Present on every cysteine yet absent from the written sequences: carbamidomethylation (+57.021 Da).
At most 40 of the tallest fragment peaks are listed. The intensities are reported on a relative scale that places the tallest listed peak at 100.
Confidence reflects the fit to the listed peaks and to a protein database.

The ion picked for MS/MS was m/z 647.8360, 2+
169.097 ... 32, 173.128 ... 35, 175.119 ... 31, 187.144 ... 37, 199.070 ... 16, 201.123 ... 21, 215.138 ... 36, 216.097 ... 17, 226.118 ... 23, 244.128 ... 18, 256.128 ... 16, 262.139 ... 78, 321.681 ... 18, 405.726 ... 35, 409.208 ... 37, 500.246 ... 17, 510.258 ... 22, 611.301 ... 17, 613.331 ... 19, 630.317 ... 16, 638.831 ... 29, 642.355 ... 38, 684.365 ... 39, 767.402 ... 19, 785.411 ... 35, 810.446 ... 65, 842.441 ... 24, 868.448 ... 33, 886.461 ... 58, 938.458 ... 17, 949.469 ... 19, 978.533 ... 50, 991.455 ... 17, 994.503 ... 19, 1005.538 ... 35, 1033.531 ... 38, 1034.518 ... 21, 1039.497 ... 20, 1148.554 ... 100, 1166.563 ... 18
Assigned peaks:
y2: 262.139
y3: 409.208
y4: 510.258
y5: 611.301
y9: 1039.497
b4: 500.246
b5: 613.331
b6: 684.365
b7: 785.411
b8: 886.461
b9: 1033.531
b10: 1148.554
y2-H2O: 244.128
b7-H2O: 767.402
b8-H2O: 868.448
a9: 1005.538
precursor-H2O++: 638.831
Top hit: VRDELATTFDK [99%]
Calculated mass: 1293.6565 Da
Share of listed intensity explained: 50%
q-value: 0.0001
From protein: PDR-type ACB transporter (NbPDR2a, A0A0H5AWB5)
Observed mass: 1293.657 Da
Stretches of unproven order: V1-R2, D3-E4

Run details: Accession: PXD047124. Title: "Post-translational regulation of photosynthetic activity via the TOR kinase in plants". Taxon: Nicotiana benthamiana. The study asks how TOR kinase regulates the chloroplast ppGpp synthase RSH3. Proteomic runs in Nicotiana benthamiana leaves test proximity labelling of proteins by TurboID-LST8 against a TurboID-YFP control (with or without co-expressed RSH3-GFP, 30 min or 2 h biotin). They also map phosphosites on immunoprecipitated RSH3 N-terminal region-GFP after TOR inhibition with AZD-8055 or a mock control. Recorded for this sample: material: leaf; treatment: biotin labelling; extract: streptavidin enrichment of biotinylated proteins. Proteins were subjected to digestion with trypsin. Recorded with HCD fragmentation (instrument: Q Exactive).